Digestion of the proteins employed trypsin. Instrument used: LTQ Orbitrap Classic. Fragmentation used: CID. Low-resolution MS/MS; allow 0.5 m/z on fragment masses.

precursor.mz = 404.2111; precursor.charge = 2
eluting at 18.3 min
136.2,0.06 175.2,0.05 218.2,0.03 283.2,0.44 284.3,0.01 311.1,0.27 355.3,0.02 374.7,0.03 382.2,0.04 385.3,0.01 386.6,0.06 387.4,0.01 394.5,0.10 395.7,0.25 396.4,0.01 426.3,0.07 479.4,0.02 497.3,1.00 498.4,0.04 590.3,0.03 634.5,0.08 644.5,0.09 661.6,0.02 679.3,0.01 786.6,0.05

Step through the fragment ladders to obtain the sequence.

Precursor at m/z 404.2111 and 2+, hence neutral mass 806.408 Da.

y ladder (C-terminus first), start = water + proton (19.018):
y2 218.2: +199.2 = a gap that may be A + K/Q (this step gives no order)
y3 355.3: +137.1 = H
y4 426.3: +71.0 = A
y5 497.3: +71.0 = A
y6 644.5: +147.2 = F
Going from the last y ion to the whole peptide (MH+): 162.9 = Y

Beginning at a proton (1.007), read the b ions from the N-terminus:
b2 311.1: +310.1 = a gap that may be F + Y, or M(+15.99) + Y (this step gives no order)
b3 382.2: +71.1 = A
b5 590.3: +208.1 = a gap that may be A + H (this step gives no order)
End of the b ladder to MH+ - H2O: 199.1 = a gap that may be A + K/Q (this step gives no order)

So far the sequence reads YFAAH[199.2], with masses in place of the unread parts.

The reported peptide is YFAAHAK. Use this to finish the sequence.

199.2: AK, 199.132 by calculation
The whole peptide comes to 806.408 Da, against 806.408 measured.

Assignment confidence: near certain
Assignments: 218.2 is y2; 355.3 is y3; 426.3 is y4; 497.3 is y5; 644.5 is y6; 311.1 is b2; 382.2 is b3; 590.3 is b5; 283.2 is a2; 498.4 is y5 13C